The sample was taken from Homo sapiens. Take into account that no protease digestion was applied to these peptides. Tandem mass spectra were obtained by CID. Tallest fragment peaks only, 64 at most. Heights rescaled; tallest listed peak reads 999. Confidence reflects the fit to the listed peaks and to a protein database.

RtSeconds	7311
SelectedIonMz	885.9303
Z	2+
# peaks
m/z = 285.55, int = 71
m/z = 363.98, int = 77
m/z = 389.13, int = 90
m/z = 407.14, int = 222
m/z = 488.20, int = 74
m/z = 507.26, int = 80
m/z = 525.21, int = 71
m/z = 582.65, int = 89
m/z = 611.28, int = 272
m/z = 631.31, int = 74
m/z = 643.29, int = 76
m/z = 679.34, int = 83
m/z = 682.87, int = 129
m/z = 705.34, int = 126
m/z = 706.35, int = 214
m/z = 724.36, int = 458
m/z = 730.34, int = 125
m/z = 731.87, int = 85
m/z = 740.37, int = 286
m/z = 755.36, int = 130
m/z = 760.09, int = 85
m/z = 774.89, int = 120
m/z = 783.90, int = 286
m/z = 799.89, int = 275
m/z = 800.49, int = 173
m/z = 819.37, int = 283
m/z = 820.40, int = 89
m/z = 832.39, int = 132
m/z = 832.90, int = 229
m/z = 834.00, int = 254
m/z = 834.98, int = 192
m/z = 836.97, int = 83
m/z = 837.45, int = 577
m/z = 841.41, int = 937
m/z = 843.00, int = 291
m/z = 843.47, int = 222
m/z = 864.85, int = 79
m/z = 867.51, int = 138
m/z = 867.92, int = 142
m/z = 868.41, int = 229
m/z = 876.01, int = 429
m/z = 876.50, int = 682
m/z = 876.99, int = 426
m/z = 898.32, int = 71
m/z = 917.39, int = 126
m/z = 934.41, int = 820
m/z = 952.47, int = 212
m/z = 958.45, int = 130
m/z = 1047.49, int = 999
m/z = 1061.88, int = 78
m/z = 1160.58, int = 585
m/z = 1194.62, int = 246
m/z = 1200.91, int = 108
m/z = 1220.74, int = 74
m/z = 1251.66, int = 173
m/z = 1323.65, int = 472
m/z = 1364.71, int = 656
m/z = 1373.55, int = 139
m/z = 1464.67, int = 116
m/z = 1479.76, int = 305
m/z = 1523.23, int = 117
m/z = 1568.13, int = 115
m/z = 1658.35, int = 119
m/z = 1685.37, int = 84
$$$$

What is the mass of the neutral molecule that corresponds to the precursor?
A neutral mass of 1769.846 Da follows from (m/z − 1.00728) × 2.

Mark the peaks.
  389.13 y4-H2O
  407.14 y4
  611.28 b5
  682.87 b12²⁺
  705.34 y7
  706.35 b6-H2O
  724.36 b6
  731.87 b13-NH3²⁺
  740.37 b13²⁺
  774.89 b14-H2O²⁺
  783.90 b14²⁺
  799.89 y14²⁺
  819.37 y8
  832.39 b15-H2O²⁺
  832.90 b15-NH3²⁺
  837.45 b7
  841.41 b15²⁺
  917.39 y9-NH3
  934.41 y9
  952.47 b8
  1047.49 y10
  1160.58 y11
  1194.62 b10
  1251.66 b11
  1323.65 y12
  1364.71 b12
  1479.76 b13

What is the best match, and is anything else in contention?
TAFQYIIDNKGIDSDA
How sure: 99%